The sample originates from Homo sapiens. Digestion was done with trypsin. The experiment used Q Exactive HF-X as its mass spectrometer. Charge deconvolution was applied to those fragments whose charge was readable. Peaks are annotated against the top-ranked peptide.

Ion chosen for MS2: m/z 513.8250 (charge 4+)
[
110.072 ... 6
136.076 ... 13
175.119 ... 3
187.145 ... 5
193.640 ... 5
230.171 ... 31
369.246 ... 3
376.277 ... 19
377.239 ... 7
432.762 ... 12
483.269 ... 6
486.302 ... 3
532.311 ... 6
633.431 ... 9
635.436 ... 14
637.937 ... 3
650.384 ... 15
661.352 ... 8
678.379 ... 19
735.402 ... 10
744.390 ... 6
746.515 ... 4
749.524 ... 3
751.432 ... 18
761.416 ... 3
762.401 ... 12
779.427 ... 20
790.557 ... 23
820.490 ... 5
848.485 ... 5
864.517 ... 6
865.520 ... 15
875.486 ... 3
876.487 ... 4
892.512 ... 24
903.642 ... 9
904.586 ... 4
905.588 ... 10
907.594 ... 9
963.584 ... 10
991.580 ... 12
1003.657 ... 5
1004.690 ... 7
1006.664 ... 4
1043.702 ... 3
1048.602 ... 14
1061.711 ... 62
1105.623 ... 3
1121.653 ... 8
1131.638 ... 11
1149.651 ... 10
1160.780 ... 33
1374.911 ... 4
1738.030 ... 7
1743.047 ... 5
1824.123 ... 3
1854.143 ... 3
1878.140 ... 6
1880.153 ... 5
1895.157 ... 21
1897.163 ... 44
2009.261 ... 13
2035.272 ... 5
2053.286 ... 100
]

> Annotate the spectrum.
376.277: y1 | 790.557: y3 | 903.642: y4 | 1004.690: y5 | 1061.711: y6 | 1160.780: y7 | 1374.911: y9 | 193.640: b1^2 | 678.379: b3 | 779.427: b4 | 892.512: b5 | 991.580: b6 | 1048.602: b7 | 1149.651: b8 | 1043.702: y6-H2O | 532.311: b2-NH3 | 661.352: b3-NH3 | 761.416: b4-H2O | 762.401: b4-NH3 | 875.486: b5-NH3 | 1131.638: b8-H2O | 650.384: a3 | 751.432: a4 | 864.517: a5 | 963.584: a6 | 1121.653: a8 | 136.076: imm. Y | 230.171: whole tag

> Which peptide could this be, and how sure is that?
  [TMT6plex]-RYETLVGTIGK[TMT6plex]K[TMT6plex] | 0.99

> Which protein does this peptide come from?
M-phase phosphoprotein 6 (MPHOSPH6, Q99547), residues 117 to 128.